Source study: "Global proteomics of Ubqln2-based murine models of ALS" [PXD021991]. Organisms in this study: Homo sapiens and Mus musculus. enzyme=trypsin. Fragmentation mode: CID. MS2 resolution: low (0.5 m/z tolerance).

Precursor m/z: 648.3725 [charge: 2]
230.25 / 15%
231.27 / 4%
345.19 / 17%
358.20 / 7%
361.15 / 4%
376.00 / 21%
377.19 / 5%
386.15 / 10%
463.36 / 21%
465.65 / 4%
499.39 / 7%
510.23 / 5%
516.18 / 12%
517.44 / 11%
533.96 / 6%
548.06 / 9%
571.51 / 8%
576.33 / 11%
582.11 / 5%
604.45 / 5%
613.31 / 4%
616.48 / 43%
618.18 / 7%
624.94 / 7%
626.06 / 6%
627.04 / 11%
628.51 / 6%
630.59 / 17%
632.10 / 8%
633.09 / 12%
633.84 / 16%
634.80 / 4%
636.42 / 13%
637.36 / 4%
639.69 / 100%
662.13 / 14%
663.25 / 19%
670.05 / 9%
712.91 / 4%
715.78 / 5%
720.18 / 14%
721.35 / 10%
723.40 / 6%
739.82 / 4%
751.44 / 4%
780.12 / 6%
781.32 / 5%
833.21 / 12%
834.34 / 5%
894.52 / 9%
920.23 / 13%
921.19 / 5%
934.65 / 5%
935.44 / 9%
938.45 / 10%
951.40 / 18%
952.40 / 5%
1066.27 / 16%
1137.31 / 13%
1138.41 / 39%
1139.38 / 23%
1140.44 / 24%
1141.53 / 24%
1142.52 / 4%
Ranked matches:
* [TMT6plex]-DGNGFISK[TMT6plex]	possible, 50%
* [TMT6plex]-DGNGFLSK[TMT6plex]	possible, 50%
I/L variants: identical fragment masses.
Fragment matches (top candidate): y1 +K[TMT6plex] (376.00); y2 +S (463.36); y3 +I (576.33); y4 +F (723.40); y6 +NG (894.52); y7 +G (951.40); b1 +[TMT6plex]-D (345.19); b3 +GN (516.18); b5 +GF (720.18); b6 +I (833.21); b7 +S (920.23); y1-H2O (358.20); precursor-H2O++ (639.69); y1 iso1 (377.19); b6 iso1 (834.34); b7 iso1 (921.19); y7 iso1 (952.40)